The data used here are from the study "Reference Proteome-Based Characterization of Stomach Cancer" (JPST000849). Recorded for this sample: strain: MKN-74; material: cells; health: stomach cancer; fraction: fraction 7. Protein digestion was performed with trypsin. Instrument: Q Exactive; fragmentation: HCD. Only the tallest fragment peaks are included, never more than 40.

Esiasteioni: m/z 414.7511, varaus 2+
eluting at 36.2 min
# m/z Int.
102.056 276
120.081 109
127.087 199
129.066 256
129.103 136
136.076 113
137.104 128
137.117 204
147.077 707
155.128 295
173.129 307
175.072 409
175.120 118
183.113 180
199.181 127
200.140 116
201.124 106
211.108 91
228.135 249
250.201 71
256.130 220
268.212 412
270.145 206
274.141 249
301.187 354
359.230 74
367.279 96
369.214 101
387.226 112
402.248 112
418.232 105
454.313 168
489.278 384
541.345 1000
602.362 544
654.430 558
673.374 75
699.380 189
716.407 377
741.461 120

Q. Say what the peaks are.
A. y5 = 541.345, a2 = 147.077, y6 = 654.430, y2 = 268.212, b2 = 175.072, internal SI-CO = 173.129, y1 = 155.128, internal SSV = 274.141, internal SSV-H2O = 256.130, b3-H2O = 270.145, y1-H2O = 137.117, internal SI-H2O = 183.113, y4 = 454.313, y7 = 741.461, internal ISSV = 387.226, internal SI = 201.124, y3 = 367.279, y2-H2O = 250.201

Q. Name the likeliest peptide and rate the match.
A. SSISSVLK[Label:13C(6)15N(2)]
Conf.: almost certain

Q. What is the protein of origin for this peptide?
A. RNA-binding protein FXR1 (FXR1, P51114), residues 463 to 470; the same sequence is also encoded elsewhere (other genes: 1).

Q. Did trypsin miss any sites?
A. Zero.

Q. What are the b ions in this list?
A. b2.